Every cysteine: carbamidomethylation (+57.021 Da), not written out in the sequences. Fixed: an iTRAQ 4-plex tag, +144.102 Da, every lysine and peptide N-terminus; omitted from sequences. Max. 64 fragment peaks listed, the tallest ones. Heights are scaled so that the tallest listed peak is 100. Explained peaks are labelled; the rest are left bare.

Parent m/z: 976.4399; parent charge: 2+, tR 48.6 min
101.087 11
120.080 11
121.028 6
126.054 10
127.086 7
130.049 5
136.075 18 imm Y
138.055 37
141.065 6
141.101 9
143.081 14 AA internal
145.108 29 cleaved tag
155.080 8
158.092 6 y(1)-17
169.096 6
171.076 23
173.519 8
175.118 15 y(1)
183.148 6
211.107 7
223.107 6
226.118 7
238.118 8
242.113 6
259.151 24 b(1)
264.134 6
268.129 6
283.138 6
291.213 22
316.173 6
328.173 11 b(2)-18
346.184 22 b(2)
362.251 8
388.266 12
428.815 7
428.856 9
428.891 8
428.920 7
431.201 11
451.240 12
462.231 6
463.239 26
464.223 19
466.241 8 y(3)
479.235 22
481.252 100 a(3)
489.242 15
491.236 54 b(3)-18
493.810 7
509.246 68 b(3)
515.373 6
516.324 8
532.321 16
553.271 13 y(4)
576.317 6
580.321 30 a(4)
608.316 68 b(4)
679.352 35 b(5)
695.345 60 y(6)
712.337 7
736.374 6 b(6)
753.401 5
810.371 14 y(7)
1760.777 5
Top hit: NSYVAGQYDDAASYQR, probability 90%
Elemental formula: C81[13C]3H122N23[15N]O30
Backbone bonds with an ion: 11 of 15
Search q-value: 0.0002
Taxon: Homo sapiens
Neutral mass: 1950.865 Da
Order not fixed by the main ion series: Q7-D9, Y14-Q15

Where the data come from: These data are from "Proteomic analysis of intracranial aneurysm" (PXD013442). Sampled organism(s): Homo sapiens. Sample conditions: material: brain vessel tissue; groups in itraq mix: control and three intracranial aneurysm subgroups (pooled). The protease used was trypsin. Peptides were fragmented with HCD and the spectra were recorded on LTQ Orbitrap.